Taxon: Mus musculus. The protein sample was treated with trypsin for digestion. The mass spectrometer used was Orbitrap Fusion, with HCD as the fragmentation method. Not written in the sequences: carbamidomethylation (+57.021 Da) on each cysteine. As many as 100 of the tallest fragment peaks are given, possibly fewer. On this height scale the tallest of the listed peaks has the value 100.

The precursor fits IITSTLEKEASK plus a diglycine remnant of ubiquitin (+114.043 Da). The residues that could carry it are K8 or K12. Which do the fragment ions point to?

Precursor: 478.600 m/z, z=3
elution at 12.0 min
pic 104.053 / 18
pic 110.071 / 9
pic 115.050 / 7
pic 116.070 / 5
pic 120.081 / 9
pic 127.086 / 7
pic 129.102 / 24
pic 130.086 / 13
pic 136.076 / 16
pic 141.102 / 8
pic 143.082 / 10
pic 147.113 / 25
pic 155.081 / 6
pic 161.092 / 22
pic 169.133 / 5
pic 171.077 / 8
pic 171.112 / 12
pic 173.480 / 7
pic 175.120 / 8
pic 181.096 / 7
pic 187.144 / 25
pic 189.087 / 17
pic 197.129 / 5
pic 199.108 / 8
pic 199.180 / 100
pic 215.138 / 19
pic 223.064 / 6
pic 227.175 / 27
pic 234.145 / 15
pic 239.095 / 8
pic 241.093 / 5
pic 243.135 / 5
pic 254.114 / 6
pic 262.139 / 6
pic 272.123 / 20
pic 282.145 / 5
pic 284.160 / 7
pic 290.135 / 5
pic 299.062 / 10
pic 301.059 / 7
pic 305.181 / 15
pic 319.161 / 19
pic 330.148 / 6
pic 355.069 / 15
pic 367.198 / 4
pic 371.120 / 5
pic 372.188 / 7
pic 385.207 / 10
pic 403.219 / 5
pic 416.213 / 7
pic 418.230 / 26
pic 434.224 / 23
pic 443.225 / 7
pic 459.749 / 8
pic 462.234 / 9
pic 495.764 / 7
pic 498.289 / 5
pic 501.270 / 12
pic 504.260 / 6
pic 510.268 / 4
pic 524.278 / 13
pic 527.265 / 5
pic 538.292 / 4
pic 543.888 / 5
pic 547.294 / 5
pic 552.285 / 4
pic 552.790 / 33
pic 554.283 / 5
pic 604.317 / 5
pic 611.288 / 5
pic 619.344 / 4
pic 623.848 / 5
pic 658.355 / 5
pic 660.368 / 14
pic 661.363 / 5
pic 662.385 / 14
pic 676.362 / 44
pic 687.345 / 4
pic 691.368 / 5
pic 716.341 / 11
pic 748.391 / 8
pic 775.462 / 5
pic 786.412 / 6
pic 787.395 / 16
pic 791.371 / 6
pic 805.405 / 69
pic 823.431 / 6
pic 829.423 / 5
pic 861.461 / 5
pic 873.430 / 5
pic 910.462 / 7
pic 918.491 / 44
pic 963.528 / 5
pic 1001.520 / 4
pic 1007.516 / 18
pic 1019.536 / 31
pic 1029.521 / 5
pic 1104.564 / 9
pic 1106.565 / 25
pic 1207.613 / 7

The site turns out to be K8: IITSTLEK[GG]EASK. On the basis of y1 at 147.113, y2 at 234.145 and y4 at 434.224, the site that fits is K8, not K12.

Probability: 0.99
Annotated peaks: y1 147.113, y2 234.145, y3 305.181, y4 434.224, y5 676.362, y6 805.405, y7 918.491, y7^2 459.749, y8 1019.536, y8^2 510.268, y9 1106.565, y10 1207.613, y10^2 604.317, b2 227.175, y1-H2O 129.102, y1-NH3 130.086, y4-H2O 416.213, y5-H2O 658.355, y6-H2O 787.395, y8-H2O 1001.520, y8-H2O^2 501.270, b5-H2O 498.289, a2 199.180, int TS-CO 161.092, int TS-H2O 171.077, int IT-CO 187.144, int TS 189.087, int IT-H2O 197.129, int IT 215.138, int LE 243.135, int TST-H2O 272.123, int TST 290.135, int EK[GG] 372.188, int ITST 403.219, int K[GG]EA 443.225